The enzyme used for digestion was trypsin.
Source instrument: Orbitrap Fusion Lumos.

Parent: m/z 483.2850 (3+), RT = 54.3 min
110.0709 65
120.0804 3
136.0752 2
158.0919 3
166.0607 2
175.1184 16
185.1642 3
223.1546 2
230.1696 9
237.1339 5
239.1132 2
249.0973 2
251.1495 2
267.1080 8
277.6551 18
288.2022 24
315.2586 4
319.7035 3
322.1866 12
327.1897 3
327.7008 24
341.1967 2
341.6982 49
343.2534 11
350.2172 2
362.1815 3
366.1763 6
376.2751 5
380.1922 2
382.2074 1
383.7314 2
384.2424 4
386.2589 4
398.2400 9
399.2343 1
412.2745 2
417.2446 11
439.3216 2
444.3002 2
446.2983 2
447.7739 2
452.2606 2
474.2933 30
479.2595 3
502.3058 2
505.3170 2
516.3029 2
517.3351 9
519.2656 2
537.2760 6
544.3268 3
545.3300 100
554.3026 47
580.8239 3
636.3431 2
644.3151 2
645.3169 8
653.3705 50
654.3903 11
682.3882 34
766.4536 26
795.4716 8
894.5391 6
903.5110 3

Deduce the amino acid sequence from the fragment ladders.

Precursor m/z 483.2850 at 3+ works out to 1446.833 Da neutral mass.

y series read C-terminus first; origin at water plus a proton (19.018):
y1 175.1184: +156.1006 = R
y2 288.2022: +113.0838 = L/I
y3 417.2446: +129.0424 = E
y4 554.3026: +137.0580 = H
y5 653.3705: +99.0679 = V
y6 766.4536: +113.0831 = L/I
y7 903.5110: +137.0574 = H
Final y -> MH+: 544.33 = unidentified residues

b series | from N-terminus | start H+ (1.007):
b1 343.2534: +342.2461 = L/I with the terminal +229.16
b2 474.2933: +131.0399 = M
b3 545.3300: +71.0367 = A
b4 682.3882: +137.0582 = H
b5 795.4716: +113.0834 = L/I
b6 894.5391: +99.0675 = V

This spectrum was matched to [TMT6plex]-IMAHLVHELR, which has a computed mass of 1446.833 Da. Caveat: nothing in these steps tells L from I.

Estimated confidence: 0.99
Peaks accounted for:
immonium H	110.07
y1-NH3	158.09
y1	175.12
HL-CO internal	223.15
cleaved tag	230.17
VH internal	237.13
HE-CO internal	239.11
HE-H2O internal	249.10
HL internal	251.15
HE internal	267.11
y4(2+)	277.66
y2	288.20
a1	315.26
AHL internal	322.19
y5(2+)	327.19
b4(2+)	341.70
b1	343.25
HLV internal	350.22
HEL-H2O internal	362.18
VHE internal	366.18
HEL internal	380.19
y6(2+)	383.73
b5(2+)	398.24
y3-H2O	399.23
y3	417.24
a2	446.30
b6(2+)	447.77
y7(2+)	452.26
b2	474.29
LVHE internal	479.26
b7(2+)	516.30
a3	517.34
y4-NH3	537.28
b3	545.33
y4	554.30
b8(2+)	580.82
y5-NH3	636.34
y5	653.37
a4	654.39
b4	682.39
y6	766.45
b5	795.47
b6	894.54
y7	903.51